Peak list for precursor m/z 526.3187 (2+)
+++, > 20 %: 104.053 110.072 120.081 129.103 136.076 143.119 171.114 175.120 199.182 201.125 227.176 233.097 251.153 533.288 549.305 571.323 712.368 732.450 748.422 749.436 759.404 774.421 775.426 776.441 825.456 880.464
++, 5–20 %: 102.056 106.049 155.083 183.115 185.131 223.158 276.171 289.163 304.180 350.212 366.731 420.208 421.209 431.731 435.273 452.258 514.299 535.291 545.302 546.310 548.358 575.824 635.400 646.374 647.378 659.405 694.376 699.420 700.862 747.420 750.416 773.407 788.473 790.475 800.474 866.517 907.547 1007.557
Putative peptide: LLIYPGFTK
Confidence: 98%
PTMs: none; Theoretical neutral mass: 1050.6114 Da; Precursor error: +10.9 ppm; Cleavages seen: 3 of 8; Neutral mass: 1050.623 Da; Residues the ladder does not order: P5-K9
Fragment assignments:
| m/z | ion |
|---|---|
| 129.10 | y1-18 |
| 549.31 | y5 |
| 199.18 | a2 |
| 120.08 | imm(F) |
| 136.08 | imm(Y) |
| 227.18 | b2 |
| 712.37 | y6 |
| 825.46 | y7 |
Probable co-eluting peptide: HLALILDTKGPEIR/3 at m/z 525.98, with y1 175.12, b2 251.15, b4 435.27, y4 514.30, b5 548.36, y5 571.32, y6 699.42

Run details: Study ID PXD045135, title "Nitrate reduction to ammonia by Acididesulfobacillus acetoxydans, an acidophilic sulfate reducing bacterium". Taxonomy: Acididesulfobacillus acetoxydans. The protein sample was treated with trypsin for digestion. MS/MS on Orbitrap Exploris 480, fragmentation by HCD.